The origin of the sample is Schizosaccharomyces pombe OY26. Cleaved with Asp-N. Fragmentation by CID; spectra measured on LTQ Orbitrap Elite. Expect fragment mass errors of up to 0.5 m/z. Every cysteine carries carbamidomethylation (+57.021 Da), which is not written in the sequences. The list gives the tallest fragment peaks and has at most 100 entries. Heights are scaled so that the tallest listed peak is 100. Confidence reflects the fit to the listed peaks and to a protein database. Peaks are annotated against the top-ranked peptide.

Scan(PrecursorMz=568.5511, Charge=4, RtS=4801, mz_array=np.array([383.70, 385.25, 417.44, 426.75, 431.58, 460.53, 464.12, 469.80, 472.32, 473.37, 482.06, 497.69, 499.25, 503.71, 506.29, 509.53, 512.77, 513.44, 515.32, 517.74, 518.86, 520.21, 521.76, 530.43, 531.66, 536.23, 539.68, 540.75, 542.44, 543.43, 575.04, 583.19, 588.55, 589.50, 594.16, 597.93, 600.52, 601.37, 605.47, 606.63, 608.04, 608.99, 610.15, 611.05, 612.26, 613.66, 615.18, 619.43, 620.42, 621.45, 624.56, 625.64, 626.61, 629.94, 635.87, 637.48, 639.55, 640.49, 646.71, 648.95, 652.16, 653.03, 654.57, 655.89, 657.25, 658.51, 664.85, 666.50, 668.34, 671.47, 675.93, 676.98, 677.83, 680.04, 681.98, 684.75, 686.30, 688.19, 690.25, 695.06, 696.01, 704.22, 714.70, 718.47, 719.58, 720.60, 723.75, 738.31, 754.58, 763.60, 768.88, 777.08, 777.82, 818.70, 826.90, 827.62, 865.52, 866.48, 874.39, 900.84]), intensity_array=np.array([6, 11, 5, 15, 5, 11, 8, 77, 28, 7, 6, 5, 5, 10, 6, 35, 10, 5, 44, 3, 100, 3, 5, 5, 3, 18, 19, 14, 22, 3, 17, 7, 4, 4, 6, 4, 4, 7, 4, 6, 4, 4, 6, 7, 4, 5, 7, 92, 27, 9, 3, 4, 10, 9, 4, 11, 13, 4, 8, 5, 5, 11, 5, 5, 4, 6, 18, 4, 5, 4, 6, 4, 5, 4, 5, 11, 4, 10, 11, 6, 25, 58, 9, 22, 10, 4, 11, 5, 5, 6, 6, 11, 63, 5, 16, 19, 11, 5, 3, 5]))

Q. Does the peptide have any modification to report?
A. No.

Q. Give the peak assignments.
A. 518.86 -> b14+++, 619.43 -> y5, 469.80 -> b13+++, 777.82 -> b14++, 704.22 -> b13++, 515.32 -> b5, 472.32 -> y4, 620.42 -> y5 iso1, 718.47 -> y6, 575.04 -> b11++, 826.90 -> b15++, 639.55 -> b12++, 385.25 -> y3, 865.52 -> y7, 719.58 -> y6 iso1, 473.37 -> y4 iso1, 866.48 -> y7 iso1, 671.47 -> b6

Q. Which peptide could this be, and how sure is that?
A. DAEKARLGGIHEEFVFSPRL (99%)

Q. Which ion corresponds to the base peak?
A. The peak at m/z 518.86 is assigned to b14+++, which represents the first 14 residues (DAEKARLGGIHEEF), charge 3+.

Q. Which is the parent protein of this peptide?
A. Aspartyl aminopeptidase 1 (ape4, O36014), residues 242 to 261.

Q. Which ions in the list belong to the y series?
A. y3, y4, y5, y6 and y7.

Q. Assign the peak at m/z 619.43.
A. The ion y5 accounts for m/z 619.43: the last 5 residues (FSPRL), charge 1+.